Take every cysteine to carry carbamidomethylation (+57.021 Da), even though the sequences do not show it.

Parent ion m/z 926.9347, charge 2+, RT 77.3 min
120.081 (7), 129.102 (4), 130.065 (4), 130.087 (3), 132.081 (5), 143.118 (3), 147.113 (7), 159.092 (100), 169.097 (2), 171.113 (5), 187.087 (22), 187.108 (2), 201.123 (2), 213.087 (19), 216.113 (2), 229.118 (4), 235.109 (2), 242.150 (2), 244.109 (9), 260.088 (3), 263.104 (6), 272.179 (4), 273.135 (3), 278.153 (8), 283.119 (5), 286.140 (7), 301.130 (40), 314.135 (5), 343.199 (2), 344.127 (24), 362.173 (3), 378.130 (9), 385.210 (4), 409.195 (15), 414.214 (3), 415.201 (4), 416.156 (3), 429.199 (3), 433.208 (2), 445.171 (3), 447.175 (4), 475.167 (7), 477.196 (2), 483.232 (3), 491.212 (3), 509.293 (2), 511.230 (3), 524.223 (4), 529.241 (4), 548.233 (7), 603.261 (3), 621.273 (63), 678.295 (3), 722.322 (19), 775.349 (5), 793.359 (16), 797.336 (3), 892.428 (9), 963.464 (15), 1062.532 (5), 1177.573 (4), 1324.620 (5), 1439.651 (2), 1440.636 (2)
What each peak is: 120.081: imm. F | 129.102: y1-18 | 130.087: y1-17 | 143.118: internal VA-28 | 147.113: y1 | 159.092: imm. W | 171.113: internal VA | 201.123: internal LD-28 | 213.087: internal PD | 216.113: internal GW-28 | 229.118: internal LD | 235.109: internal DF-28 | 242.150: internal AVA | 244.109: internal GW | 263.104: internal DF | 273.135: a3 | 278.153: y2 | 283.119: b3-18 | 286.140: internal DVA | 301.130: b3 | 314.135: internal TPD | 343.199: internal AVAT | 344.127: internal PDM | 362.173: internal FDV | 378.130: internal DFD | 385.210: internal DVAV | 409.195: y3 | 414.214: b4 | 415.201: internal WLD | 433.208: internal FDVA | 475.167: internal PDMM | 477.196: internal DFDV | 491.212: internal LDFD | 511.230: b5-18 | 524.223: y4 | 529.241: b5 | 603.261: y5-18 | 621.273: y5 | 722.322: y6 | 775.349: y7-18 | 793.359: y7 | 892.428: y8 | 963.464: y9 | 1062.532: y10 | 1324.620: y12 | 1439.651: y13
Candidate sequences: {"GGWLDFDVAVATPDMMK": 0.99}
Molecular formula: C83H125N19O25S2
Matched intensity: 85%
Bonds covered: 13 of 16
Precursor neutral mass: 1851.855 Da

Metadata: The sample: material: cell pellet. Protein digestion was performed with trypsin. Tandem mass spectra were obtained on Q Exactive.